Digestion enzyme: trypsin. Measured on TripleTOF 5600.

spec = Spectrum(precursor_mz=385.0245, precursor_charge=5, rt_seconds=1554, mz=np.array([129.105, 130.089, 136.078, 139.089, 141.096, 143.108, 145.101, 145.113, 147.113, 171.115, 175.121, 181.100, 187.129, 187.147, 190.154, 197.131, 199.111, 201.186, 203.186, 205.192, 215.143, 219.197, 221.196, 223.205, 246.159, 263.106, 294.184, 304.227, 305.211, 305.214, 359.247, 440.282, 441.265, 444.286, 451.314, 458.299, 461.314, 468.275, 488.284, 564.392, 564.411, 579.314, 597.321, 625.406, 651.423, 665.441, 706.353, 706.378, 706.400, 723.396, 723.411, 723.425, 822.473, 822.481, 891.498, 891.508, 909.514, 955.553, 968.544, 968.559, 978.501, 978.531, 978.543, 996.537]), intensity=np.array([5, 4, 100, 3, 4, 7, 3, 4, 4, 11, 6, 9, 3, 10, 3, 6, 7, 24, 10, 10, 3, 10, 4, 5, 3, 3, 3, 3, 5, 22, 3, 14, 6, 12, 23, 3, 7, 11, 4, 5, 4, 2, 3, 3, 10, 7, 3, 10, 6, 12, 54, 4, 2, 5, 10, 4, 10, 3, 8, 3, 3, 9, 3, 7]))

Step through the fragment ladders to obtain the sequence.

A neutral mass of 1920.086 Da follows from the precursor at m/z 385.0245 with charge 5+.

y series read C-terminus first; origin at water plus a proton (19.018):
y1 451.314: +432.296 = K(+304.21)
y2 564.411: +113.097 = L/I
y3 665.441: +101.030 = T
What is left from the last y ion to MH+: 1255.65 = a gap of unknown composition

b series read N-terminus first; origin at a proton (1.007):
b1 461.314: +460.307 = R with the terminal +304.21
b3 723.411: +262.097 = a gap that could be D + F, or M + M
b4 822.481: +99.070 = V
b5 909.514: +87.033 = S
b6 996.537: +87.023 = S

Across the two ladders, b 996.537 to the complement of y 665.441: 260.12 = a gap that could be L/I + M(+15.99), or P + Y

What the steps support is [+304.2054]-R(262.097 Da)VSS(260.12 Da)TLK[+304.2054]; they leave the rest open. L stands for leucine or isoleucine, which have the same mass.

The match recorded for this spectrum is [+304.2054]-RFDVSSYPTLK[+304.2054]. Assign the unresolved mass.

The gap of 262.097 is FD, calculated 262.095.
The gap of 260.12 is YP, calculated 260.116.
Calculated mass 1920.093 Da; observed 1920.086 Da.

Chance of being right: 0.99
Marked peaks: 136.078 -> immonium Y | 305.214 -> tag ion | 451.314 -> y1 | 461.314 -> b1 | 564.411 -> y2 | 665.441 -> y3 | 706.378 -> b3-NH3 | 723.411 -> b3 | 822.481 -> b4 | 891.498 -> b5-H2O | 909.514 -> b5 | 968.544 -> a6 | 978.531 -> b6-H2O | 996.537 -> b6